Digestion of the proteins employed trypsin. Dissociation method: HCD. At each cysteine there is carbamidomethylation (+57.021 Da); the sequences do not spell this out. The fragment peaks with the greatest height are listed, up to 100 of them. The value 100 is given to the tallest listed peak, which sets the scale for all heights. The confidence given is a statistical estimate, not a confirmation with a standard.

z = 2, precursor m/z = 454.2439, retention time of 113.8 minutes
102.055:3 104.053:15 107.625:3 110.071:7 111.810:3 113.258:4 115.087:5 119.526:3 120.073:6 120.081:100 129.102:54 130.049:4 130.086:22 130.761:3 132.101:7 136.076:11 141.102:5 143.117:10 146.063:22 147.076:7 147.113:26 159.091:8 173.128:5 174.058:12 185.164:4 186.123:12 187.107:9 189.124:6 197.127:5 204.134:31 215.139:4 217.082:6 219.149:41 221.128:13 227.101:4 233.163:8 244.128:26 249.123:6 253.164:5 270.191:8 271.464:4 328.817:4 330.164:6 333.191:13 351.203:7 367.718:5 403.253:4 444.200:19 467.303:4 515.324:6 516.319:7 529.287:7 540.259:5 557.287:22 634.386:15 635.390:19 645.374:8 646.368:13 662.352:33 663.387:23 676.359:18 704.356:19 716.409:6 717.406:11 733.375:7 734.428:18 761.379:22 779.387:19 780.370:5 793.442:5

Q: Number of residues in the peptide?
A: Residue count: 7.

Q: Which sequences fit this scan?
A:
* [Acetyl]-MNRLFGK	0.99

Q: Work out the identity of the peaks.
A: immonium F (120.08); y1-H2O (129.10); y2 (204.13); y1 (147.11); y1-NH3 (130.09); a1 (146.06); b6 (761.38); b4 (557.29); b3 (444.20); b5 (704.36); y6 (734.43); a5 (676.36); immonium M (104.05); y3-H2O (333.19); y2-H2O (186.12); b1 (174.06); y6-NH3 (717.41); y2-NH3 (187.11); int RL (270.19); y3 (351.20); b4-NH3 (540.26); y6++ (367.72)